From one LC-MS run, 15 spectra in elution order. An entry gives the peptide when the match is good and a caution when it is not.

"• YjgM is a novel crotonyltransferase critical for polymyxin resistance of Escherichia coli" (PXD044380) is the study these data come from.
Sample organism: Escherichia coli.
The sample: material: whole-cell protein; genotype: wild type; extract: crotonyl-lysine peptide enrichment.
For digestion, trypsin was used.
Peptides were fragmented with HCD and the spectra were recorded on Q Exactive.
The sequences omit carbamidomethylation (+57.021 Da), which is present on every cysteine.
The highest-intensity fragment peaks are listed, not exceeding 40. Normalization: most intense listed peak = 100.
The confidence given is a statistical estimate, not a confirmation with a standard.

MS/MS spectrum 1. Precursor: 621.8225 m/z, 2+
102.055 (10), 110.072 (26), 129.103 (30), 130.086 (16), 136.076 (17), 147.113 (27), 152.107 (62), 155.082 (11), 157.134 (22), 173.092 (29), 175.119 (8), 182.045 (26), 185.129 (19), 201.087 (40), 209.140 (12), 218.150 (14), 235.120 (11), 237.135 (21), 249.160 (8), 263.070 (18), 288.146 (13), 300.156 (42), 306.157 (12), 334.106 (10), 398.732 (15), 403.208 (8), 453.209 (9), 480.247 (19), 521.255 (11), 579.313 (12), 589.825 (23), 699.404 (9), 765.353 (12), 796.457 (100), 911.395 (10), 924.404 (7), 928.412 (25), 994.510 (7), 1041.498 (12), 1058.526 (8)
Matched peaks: 147.113 is y1 +K, 218.150 is y2 +A, 699.404 is y6, 796.457 is y7 +P, 398.732 is y7++, 1058.526 is y9 +DM[+15.9949], 185.129 is b2 +LA, 300.156 is b3 +D, 129.103 is y1-H2O, 130.086 is y1-NH3, 1041.498 is y9-NH3, 521.255 is y9-NH3++, 480.247 is b5-CH4SO, 157.134 is a2, 589.825 is precursor-CH4SO++, 334.106 is internal ADM[+15.9949], 579.313 is internal PGEK[+68.0262]V, 102.055 is imm. E
Best match: LADM[+15.9949]PGEK[+68.0262]VAK (99%)
Elemental formula: C54H91N13O18S
Precursor error: -1.7 ppm
Taxon: Escherichia coli
Order taken from the database: L1-A2, G6-V9

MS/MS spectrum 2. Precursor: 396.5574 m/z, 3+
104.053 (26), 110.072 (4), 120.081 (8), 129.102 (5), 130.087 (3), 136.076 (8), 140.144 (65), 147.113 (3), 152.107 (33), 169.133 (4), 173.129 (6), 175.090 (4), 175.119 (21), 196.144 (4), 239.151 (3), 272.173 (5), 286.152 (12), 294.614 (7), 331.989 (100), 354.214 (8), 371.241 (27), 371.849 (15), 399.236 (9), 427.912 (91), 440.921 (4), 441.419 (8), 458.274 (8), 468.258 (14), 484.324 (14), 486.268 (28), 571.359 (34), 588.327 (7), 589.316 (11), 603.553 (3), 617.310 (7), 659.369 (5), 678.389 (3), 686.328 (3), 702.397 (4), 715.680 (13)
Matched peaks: 175.119 is y1 +R, 371.241 is y2 +K[+68.0262], 484.324 is y3 +I, 571.359 is y4 +S, 702.397 is y5 +M, 286.152 is b2 +RE, 399.236 is b3 +I, 486.268 is b4 +S, 617.310 is b5 +M, 354.214 is y2-NH3, 468.258 is b4-H2O, 686.328 is b6-H2O, 458.274 is a4, 589.316 is a5, 104.053 is imm. M
Best match: REISMSIK[+68.0262]R (99%)
Elemental formula: C50H90N16O15S
Precursor error: +1.0 ppm
Taxon: Escherichia coli
Order taken from the database: R1-E2

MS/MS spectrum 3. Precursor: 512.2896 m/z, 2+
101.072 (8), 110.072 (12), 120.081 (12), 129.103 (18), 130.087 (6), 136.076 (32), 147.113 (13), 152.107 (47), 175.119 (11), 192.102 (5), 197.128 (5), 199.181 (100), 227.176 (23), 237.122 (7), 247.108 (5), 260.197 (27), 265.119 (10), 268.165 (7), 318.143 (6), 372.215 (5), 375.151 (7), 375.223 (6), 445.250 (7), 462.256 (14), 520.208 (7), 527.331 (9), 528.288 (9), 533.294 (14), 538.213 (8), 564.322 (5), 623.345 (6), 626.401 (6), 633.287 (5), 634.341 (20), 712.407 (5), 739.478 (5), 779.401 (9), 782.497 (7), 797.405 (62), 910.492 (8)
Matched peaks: 147.113 is y1 +K, 260.197 is y2 +L, 375.223 is y3 +D, 462.256 is y4 +S, 533.294 is y5 +A, 634.341 is y6 +T, 797.405 is y7 +Y, 910.492 is y8 +I, 227.176 is b2 +LI, 129.103 is y1-H2O, 130.087 is y1-NH3, 779.401 is y7-H2O, 199.181 is a2, 237.122 is internal YT-CO, 247.108 is internal YT-H2O, 265.119 is internal YT, 375.151 is internal TASD, 136.076 is imm. Y
Best match: LIYTASDLK (99%)
Elemental formula: C47H78N10O15
Precursor error: -0.2 ppm
Taxon: Escherichia coli
Order taken from the database: none

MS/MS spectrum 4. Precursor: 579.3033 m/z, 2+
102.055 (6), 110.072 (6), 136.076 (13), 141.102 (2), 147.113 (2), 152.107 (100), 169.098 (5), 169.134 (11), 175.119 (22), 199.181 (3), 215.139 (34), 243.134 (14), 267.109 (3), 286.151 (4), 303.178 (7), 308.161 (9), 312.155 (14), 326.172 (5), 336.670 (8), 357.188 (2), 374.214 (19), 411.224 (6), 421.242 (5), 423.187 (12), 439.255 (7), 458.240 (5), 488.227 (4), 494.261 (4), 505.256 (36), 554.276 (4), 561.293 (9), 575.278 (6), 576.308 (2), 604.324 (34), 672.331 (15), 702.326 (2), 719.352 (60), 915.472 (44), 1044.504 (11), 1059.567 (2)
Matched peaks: 175.119 is y1 +R, 303.178 is y2 +Q, 374.214 is y3 +A, 505.256 is y4 +M, 604.324 is y5 +V, 719.352 is y6 +D, 915.472 is y7 +K[+68.0262], 458.240 is y7++, 243.134 is b2 +LE, 439.255 is b3 +K[+68.0262], 286.151 is y2-NH3, 357.188 is y3-NH3, 488.227 is y4-NH3, 702.326 is y6-NH3, 421.242 is b3-H2O, 215.139 is a2, 308.161 is internal EK[+68.0262]-H2O, 312.155 is internal K[+68.0262]D, 326.172 is internal EK[+68.0262], 411.224 is internal K[+68.0262]DV, 102.055 is imm. E
Best match: LEK[+68.0262]DVMAQR (99%)
Elemental formula: C49H84N14O16S
Precursor error: +0.9 ppm
Taxon: Escherichia coli
Order taken from the database: L1-E2

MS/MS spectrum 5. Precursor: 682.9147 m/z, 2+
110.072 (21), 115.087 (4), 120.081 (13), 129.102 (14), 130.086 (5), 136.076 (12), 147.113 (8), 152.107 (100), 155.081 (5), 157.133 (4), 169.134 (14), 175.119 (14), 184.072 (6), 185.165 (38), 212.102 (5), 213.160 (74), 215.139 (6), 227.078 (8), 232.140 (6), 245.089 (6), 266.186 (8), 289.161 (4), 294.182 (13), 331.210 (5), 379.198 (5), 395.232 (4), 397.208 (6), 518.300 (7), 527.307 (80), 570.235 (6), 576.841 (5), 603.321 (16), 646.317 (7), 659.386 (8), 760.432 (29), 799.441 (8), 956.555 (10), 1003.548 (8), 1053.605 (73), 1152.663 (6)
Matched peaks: 175.119 is y1 +R, 232.140 is y2 +G, 331.210 is y3 +V, 659.386 is y6 +SQI, 760.432 is y7 +T, 956.555 is y8 +K[+68.0262], 1053.605 is y9 +P, 527.307 is y9++, 576.841 is y10++ +V, 213.160 is b2 +VL, 518.300 is y9-H2O++, 185.165 is a2, 266.186 is internal PK[+68.0262]-CO, 294.182 is internal PK[+68.0262], 395.232 is internal PK[+68.0262]T
Best match: VLVPK[+68.0262]TSQIVGR (99%)
Elemental formula: C62H109N17O17
Precursor error: -2.8 ppm
Taxon: Escherichia coli
Order taken from the database: V1-L2, S7-I9

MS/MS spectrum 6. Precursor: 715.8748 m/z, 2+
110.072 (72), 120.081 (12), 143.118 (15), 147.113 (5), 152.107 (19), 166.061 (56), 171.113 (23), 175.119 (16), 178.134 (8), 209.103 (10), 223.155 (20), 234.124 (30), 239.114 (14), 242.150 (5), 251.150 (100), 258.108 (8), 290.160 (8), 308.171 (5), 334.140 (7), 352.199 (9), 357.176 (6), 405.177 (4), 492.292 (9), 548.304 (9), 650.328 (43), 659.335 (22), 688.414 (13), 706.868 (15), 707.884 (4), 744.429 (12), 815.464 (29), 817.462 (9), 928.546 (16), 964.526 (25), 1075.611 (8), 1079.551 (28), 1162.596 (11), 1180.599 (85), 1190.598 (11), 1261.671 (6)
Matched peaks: 175.119 is y1 +R, 492.292 is y4 +GFI, 688.414 is y5 +K[+68.0262], 817.462 is y6 +E, 964.526 is y7 +F, 1079.551 is y8 +D, 1180.599 is y9 +T, 659.335 is y10++ +H, 251.150 is b2 +IH, 352.199 is b3 +T, 1162.596 is y9-H2O, 650.328 is y10-H2O++, 223.155 is a2, 706.868 is precursor-H2O++, 239.114 is internal HT, 110.072 is imm. H, 120.081 is imm. F
Best match: IHTDFEK[+68.0262]GFIR (99%)
Elemental formula: C67H99N17O18
Precursor error: -0.2 ppm
Taxon: Escherichia coli
Order taken from the database: G8-I10

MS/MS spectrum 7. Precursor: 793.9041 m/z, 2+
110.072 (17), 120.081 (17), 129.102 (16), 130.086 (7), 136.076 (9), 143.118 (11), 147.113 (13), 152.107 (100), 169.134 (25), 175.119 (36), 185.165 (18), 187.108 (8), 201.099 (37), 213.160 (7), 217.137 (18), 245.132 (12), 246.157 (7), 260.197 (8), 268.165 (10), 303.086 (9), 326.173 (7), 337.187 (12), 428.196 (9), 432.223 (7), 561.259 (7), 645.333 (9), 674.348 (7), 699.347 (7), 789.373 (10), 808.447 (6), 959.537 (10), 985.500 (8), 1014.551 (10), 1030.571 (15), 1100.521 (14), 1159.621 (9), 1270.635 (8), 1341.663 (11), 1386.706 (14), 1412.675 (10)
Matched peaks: 147.113 is y1 +K, 260.197 is y2 +L, 959.537 is y9, 1030.571 is y10 +A, 1159.621 is y11 +E, 428.196 is b3 +ACK[+68.0262], 129.102 is y1-H2O, 130.086 is y1-NH3
Best match: ACK[+68.0262]EACAAANVLLK (90%)
Elemental formula: C67H115N19O21S2
Precursor error: -1.3 ppm
Taxon: Escherichia coli
Order taken from the database: A1-K3, C6-L12

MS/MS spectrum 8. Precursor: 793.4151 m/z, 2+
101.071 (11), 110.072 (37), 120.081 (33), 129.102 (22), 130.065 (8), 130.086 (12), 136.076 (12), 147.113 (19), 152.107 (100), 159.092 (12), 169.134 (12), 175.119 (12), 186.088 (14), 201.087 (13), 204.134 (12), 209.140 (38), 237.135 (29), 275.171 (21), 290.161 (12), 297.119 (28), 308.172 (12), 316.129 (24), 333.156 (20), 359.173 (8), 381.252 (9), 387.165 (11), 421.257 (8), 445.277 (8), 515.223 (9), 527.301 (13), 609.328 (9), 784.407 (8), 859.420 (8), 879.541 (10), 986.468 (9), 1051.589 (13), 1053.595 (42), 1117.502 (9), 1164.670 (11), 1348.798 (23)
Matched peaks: 147.113 is y1 +K, 204.134 is y2 +G, 275.171 is y3 +A, 445.277 is y5 +AV, 1053.595 is y10, 527.301 is y10++, 186.088 is b2 +QG, 333.156 is b3 +F, 129.102 is y1-H2O, 130.086 is y1-NH3, 316.129 is b3-NH3, 387.165 is b4-NH3, 515.223 is b5-H2O, 101.071 is a1, 784.407 is precursor-H2O++, 609.328 is internal PSLK[+68.0262]D, 120.081 is imm. F
Best match: QGFAEPSLK[+68.0262]DAVAGK (99%)
Elemental formula: C71H112N18O23
Precursor error: +0.6 ppm
Taxon: Escherichia coli
Order taken from the database: Q1-G2, A4-E5, P6-D10, A11-V12

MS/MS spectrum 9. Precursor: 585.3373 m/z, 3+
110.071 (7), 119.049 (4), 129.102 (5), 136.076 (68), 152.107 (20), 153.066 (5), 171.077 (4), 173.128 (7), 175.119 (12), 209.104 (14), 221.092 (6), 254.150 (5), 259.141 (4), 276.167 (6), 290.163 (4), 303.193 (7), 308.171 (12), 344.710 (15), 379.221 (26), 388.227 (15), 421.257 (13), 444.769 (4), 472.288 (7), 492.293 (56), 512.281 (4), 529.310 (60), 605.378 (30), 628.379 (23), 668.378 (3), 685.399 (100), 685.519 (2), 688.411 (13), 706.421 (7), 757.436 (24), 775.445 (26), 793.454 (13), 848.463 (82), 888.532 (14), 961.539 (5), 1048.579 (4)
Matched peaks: 175.119 is y1 +R, 276.167 is y2 +T, 472.288 is y3 +K[+68.0262], 529.310 is y4 +G, 628.379 is y5 +V, 685.399 is y6 +G, 848.463 is y7 +Y, 961.539 is y8 +I, 1048.579 is y9 +S, 209.104 is b2 +HA, 308.171 is b3 +V, 421.257 is b4 +I, 492.293 is b5 +A, 605.378 is b6 +L, 303.193 is b6++, 706.421 is b7 +T, 793.454 is b8 +S, 259.141 is y2-NH3, 512.281 is y4-NH3, 668.378 is y6-NH3, 290.163 is b3-H2O, 688.411 is b7-H2O, 344.710 is b7-H2O++, 775.445 is b8-H2O, 388.227 is b8-H2O++, 888.532 is b9-H2O, 444.769 is b9-H2O++, 221.092 is internal YG, 254.150 is internal GK[+68.0262], 110.071 is imm. H, 136.076 is imm. Y
Best match: HAVIALTSIYGVGK[+68.0262]TR (99%)
Elemental formula: C80H132N22O22
Precursor error: +0.8 ppm
Taxon: Escherichia coli
Order taken from the database: H1-A2

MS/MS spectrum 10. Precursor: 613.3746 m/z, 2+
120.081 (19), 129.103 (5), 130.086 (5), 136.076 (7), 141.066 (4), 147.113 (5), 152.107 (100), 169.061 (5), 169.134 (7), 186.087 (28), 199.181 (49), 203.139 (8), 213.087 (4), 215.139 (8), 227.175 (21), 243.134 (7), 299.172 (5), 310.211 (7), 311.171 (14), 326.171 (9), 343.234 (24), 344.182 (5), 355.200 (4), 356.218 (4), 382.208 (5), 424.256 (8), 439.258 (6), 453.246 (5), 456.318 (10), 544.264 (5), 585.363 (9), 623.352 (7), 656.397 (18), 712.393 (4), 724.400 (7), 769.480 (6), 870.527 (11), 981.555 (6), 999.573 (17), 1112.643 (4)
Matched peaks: 147.113 is y1 +K, 343.234 is y2 +K[+68.0262], 456.318 is y3 +I, 585.363 is y4 +E, 656.397 is y5 +A, 769.480 is y6 +L, 870.527 is y7 +T, 999.573 is y8 +E, 227.175 is b2 +IL, 356.218 is b3 +E, 129.103 is y1-H2O, 130.086 is y1-NH3, 981.555 is y8-H2O, 439.258 is b4-H2O, 199.181 is a2, 215.139 is internal TL, 243.134 is internal LE, 310.211 is internal IK[+68.0262], 326.171 is internal LET-H2O, 344.182 is internal LET
Best match: ILETLAEIK[+68.0262]K (99%)
Elemental formula: C57H100N12O17
Precursor error: +1.4 ppm
Taxon: Escherichia coli
Order taken from the database: none

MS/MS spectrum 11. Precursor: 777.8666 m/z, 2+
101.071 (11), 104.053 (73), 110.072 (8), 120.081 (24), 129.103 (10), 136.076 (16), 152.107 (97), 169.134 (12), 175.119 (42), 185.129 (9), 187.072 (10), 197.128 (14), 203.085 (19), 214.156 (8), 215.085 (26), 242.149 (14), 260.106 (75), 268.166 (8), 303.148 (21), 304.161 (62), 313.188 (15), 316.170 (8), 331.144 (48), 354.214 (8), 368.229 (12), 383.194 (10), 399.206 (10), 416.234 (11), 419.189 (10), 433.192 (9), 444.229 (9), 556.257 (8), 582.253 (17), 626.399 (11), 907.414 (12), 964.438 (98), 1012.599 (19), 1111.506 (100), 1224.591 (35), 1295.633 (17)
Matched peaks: 175.119 is y1 +R, 304.161 is y2 +E, 419.189 is y3 +D, 582.253 is y4 +Y, 907.414 is y6 +EK[+68.0262], 964.438 is y7 +G, 1111.506 is y8 +F, 556.257 is y8++, 1224.591 is y9 +L, 1295.633 is y10 +A, 260.106 is b3 +GAM, 331.144 is b4 +A, 444.229 is b5 +L, 101.071 is a2, 303.148 is a4, 416.234 is a5, 185.129 is internal AL, 187.072 is internal GE, 203.085 is internal AM, 316.170 is internal MAL, 383.194 is internal GEK[+68.0262], 104.053 is imm. M, 120.081 is imm. F, 136.076 is imm. Y
Best match: GAMALFGEK[+68.0262]YDER (99%)
Elemental formula: C69H103N17O22S
Precursor error: +0.1 ppm
Taxon: Escherichia coli
Order taken from the database: G1-M3, E8-K9

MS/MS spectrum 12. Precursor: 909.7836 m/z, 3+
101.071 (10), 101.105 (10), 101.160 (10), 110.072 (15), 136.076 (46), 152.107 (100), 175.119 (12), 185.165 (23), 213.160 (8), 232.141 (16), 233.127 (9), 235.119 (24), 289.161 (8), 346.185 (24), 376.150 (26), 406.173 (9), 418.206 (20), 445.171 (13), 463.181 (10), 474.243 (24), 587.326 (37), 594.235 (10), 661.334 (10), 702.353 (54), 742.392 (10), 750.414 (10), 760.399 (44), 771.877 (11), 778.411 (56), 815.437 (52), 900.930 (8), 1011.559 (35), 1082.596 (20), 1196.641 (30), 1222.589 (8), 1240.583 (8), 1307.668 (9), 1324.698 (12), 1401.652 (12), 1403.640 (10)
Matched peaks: 175.119 is y1 +R, 232.141 is y2 +G, 346.185 is y3 +N, 474.243 is y4 +Q, 587.326 is y5 +L, 702.353 is y6 +D, 815.437 is y7 +L, 1011.559 is y8 +K[+68.0262], 1082.596 is y9 +A, 1196.641 is y10 +N, 1324.698 is y11 +Q, 235.119 is b2 +HP, 778.411 is b7, 1240.583 is b11, 1403.640 is b12 +Y, 1307.668 is y11-NH3, 661.334 is b6-H2O, 760.399 is b7-H2O, 750.414 is a7, 376.150 is internal PYD, 406.173 is internal YQN, 463.181 is internal PYDS, 101.071 is imm. Q, 110.072 is imm. H, 136.076 is imm. Y
Best match: HPEITTVPYDSYQNAK[+68.0262]LDLQNGR (99%)
Elemental formula: C120H183N33O40
Precursor error: -0.4 ppm
Taxon: Escherichia coli
Order taken from the database: H1-P2, E3-V7, P8-S11

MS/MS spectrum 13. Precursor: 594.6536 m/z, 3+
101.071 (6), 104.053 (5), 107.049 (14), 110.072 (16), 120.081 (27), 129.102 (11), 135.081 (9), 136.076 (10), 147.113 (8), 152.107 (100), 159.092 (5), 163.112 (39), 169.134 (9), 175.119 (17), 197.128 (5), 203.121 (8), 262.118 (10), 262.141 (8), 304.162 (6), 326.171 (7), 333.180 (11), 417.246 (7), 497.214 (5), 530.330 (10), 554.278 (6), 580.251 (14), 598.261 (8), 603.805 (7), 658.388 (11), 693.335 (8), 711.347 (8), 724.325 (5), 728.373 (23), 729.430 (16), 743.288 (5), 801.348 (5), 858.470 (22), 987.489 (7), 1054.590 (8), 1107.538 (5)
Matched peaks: 175.119 is y1 +R, 304.162 is y2 +E, 724.325 is y6, 101.071 is a2, 120.081 is imm. F
Best match: AGVPVLIDPK[+68.0262]GTDFER (60%); alternatively another sequence or form (40%)

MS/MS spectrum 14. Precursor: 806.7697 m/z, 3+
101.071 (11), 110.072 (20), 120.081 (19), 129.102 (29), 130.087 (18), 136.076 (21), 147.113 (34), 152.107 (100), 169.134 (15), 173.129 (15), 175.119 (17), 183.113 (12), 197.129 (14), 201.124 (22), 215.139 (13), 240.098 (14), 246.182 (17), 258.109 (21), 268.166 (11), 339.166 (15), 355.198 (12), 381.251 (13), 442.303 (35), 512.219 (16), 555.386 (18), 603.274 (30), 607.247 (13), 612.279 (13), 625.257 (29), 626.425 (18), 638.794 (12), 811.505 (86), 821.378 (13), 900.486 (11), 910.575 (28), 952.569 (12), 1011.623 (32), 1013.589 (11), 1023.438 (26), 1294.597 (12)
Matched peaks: 147.113 is y1 +K, 246.182 is y2 +V, 442.303 is y3 +K[+68.0262], 555.386 is y4 +L, 626.425 is y5 +A, 811.505 is y7 +GQ, 910.575 is y8 +V, 1011.623 is y9 +T, 625.257 is b5, 821.378 is b7 +PV, 1023.438 is b9 +SD, 512.219 is b9++, 612.279 is b11++ +IS, 1294.597 is b12 +A, 129.102 is y1-H2O, 130.087 is y1-NH3, 607.247 is b5-H2O, 603.274 is b11-H2O++, 638.794 is b12-H2O++, 169.134 is internal PV-CO, 173.129 is internal IS-CO, 183.113 is internal IS-H2O, 197.129 is internal PV, 201.124 is internal IS, 215.139 is internal LT, 240.098 is internal EQ-H2O, 258.109 is internal EQ, 381.251 is internal ALK[+68.0262], 101.071 is imm. Q, 110.072 is imm. H
Best match: EEQHTPVSDISALTVGQALK[+68.0262]VK (98%)
Elemental formula: C106H176N28O36
Precursor error: +2.9 ppm
Taxon: Escherichia coli
Order taken from the database: E1-T5, P6-V7, S8-D9, I10-S11, G16-Q17

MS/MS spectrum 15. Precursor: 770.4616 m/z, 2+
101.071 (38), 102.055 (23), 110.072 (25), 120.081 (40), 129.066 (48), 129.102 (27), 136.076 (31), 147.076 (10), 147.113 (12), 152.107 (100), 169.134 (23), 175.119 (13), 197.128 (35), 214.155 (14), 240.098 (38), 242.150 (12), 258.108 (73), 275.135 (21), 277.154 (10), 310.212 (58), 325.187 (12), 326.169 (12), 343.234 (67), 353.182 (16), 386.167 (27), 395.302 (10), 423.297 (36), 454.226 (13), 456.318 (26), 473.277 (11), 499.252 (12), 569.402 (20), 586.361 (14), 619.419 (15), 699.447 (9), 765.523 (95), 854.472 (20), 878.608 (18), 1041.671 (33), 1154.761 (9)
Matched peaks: 147.113 is y1 +K, 343.234 is y2 +K[+68.0262], 456.318 is y3 +I, 569.402 is y4 +L, 765.523 is y6 +PV, 878.608 is y7 +I, 1041.671 is y8 +Y, 1154.761 is y9 +I, 129.066 is b2 +GA, 258.108 is b3 +E, 386.167 is b4 +Q, 499.252 is b5 +I, 129.102 is y1-H2O, 240.098 is b3-H2O, 101.071 is a2, 169.134 is internal PV-CO, 197.128 is internal PV, 214.155 is internal QI-CO, 242.150 is internal QI, 277.154 is internal IY, 310.212 is internal IK[+68.0262], 423.297 is internal LIK[+68.0262], 473.277 is internal YIPV, 619.419 is internal PVLIK[+68.0262], 102.055 is imm. E, 136.076 is imm. Y
Best match: GAEQIYIPVLIK[+68.0262]K (99%)
Elemental formula: C74H122N16O19
Precursor error: +0.9 ppm
Taxon: Escherichia coli
Order taken from the database: G1-A2, P8-V9